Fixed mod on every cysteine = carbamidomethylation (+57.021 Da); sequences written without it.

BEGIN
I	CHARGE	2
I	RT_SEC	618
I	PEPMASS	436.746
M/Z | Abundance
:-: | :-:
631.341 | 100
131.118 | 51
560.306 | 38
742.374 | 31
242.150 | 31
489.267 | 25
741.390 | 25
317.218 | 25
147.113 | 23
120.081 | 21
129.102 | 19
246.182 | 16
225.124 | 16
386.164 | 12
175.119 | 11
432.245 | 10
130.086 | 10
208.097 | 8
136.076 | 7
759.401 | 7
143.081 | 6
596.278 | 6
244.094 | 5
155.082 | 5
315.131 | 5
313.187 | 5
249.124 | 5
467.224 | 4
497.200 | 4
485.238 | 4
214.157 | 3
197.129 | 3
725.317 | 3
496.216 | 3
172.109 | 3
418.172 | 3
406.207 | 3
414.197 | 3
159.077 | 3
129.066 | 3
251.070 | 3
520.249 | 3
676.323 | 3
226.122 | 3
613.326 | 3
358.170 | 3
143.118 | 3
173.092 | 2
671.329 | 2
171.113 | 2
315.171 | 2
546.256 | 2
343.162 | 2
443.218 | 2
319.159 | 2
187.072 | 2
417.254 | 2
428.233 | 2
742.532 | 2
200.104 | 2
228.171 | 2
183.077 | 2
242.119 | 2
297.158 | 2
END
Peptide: LQAAGN(deam)AVK (0.99)
Matched intensity: 64%
Bond coverage: 8 of 8
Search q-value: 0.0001
Observed mass: 871.477 Da
Residues whose order the peaks leave open: none
Marked peaks: 631.34 (y7); 560.31 (y6); 742.37 (y8-NH3); 242.15 (b2); 489.27 (y5); 317.22 (y3); 147.11 (y1); 129.10 (y1-H2O); 246.18 (y2); 225.12 (b2-NH3); 432.25 (y4); 130.09 (y1-NH3); 759.40 (y8); 143.08 (internal AA); 244.09 (internal AGN(deam)); 315.13 (internal AAGN(deam)); 313.19 (b3); 214.16 (a2); 172.11 (internal QA-CO); 159.08 (internal N(deam)A-CO); 129.07 (internal AG); 143.12 (internal AV-CO); 171.11 (internal AV); 343.16 (internal GN(deam)AV); 187.07 (internal N(deam)A); 428.23 (prec-NH3(2+)); 200.10 (internal QA); 228.17 (y2-H2O)

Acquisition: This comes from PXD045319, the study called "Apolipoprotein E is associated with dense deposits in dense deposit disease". The sample material stems from Homo sapiens. Experimental condition: material: laser-microdissected glomeruli (FFPE kidney biopsy). Cleavage enzyme: trypsin.